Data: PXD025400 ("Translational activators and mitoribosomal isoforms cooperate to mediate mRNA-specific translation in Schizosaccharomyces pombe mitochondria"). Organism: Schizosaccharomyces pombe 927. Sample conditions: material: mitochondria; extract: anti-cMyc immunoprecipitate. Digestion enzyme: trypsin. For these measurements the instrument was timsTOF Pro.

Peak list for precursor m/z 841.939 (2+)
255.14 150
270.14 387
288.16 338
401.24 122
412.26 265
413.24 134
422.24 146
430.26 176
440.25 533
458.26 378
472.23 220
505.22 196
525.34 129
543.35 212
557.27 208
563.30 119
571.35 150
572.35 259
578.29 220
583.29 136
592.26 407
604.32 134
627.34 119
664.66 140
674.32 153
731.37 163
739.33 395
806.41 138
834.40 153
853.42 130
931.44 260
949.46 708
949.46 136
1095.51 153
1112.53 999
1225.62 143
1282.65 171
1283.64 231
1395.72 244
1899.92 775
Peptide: SSIIGIYPLFSDNEK
Certainty: 99%
Mods: none
Monoisotopic mass: 1681.8563 Da
Matched intensity: 52%
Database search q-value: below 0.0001
From protein: Uncharacterized J domain-containing protein C63.03 (SPCC63.03, Q9Y7T0)
Protein positions: 564-578
Species: Schizosaccharomyces pombe
Measured neutral mass: 1681.863 Da
Order taken from the database: S1-I3, P8-L9, D12-K15
Explained peaks: b3-H2O 270.14, b3 288.16, b4 401.24, b5-H2O 440.25, b5 458.26, y4 505.22, b6 571.35, y5 592.26, int PLFSDN 674.32, y6 739.33, y7-H2O 834.40, y8-H2O 931.44, y8 949.46, y9-NH3 1095.51, y9 1112.53, y10 1225.62, y11 1282.65, y12 1395.72